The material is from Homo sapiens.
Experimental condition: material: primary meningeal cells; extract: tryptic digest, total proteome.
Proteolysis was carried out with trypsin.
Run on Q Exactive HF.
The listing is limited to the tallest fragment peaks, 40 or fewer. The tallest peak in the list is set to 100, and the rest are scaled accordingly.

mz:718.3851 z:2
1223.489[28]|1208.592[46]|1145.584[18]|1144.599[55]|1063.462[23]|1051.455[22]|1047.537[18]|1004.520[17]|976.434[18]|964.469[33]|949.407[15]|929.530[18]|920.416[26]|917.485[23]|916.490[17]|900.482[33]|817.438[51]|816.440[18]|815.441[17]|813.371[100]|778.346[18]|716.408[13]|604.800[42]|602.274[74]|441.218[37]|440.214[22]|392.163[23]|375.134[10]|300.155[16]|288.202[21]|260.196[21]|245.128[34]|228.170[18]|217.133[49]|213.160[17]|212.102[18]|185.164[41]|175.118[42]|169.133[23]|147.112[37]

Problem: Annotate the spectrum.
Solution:
147.112 → y1 +K
260.196 → y2 +I
817.438 → y8
964.469 → y9 +M(+15.99)
1208.592 → y11 +PF
604.800 → y11++
228.170 → b2 +VK
900.482 → y9-CH4SO
1047.537 → y10-CH4SO
1144.599 → y11-CH4SO
392.163 → internal-PFM(+15.99)

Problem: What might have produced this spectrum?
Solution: VKPFM(+15.99)TGAAEQIK
Confidence: very high, 99%